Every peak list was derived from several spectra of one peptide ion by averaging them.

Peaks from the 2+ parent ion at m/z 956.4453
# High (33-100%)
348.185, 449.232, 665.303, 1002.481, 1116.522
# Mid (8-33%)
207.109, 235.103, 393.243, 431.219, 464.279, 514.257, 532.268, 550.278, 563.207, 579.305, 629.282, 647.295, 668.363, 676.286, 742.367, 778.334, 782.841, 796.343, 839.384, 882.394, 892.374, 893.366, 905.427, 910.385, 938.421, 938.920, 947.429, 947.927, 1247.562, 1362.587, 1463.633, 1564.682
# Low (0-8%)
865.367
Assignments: y8 = 1002.481, y9 = 1116.522, b6 = 665.303, b4 = 449.232, b3 = 348.185, b8 = 910.385, b7 = 796.343, b5-H2O = 532.268, y5 = 579.305, y14 2+ = 839.384, y6 = 742.367, parent-NH3 2+ = 947.927, b6-H2O = 647.295, b4-H2O = 431.219, b2 = 235.103, y13 2+ = 782.841, b7-H2O = 778.334, y11 = 1362.587, y10 = 1247.562, y12 = 1463.633, parent-H2O 2+ = 947.429, b8-NH3 = 893.366, a2 = 207.109, y3 = 393.243, a8 = 882.394, b5 = 550.278, y7 = 905.427, b8-H2O = 892.374, y13 = 1564.682, y4 = 464.279
Candidates, best first:
* SFITTDMNPYYDAFVK, confident
Chemical formula: C89H126N18O27S
Calculated monoisotopic mass: 1910.8761 Da
Share of listed intensity explained: 86%

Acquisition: Sample source (organism): Zea mays. Fragmented by CID.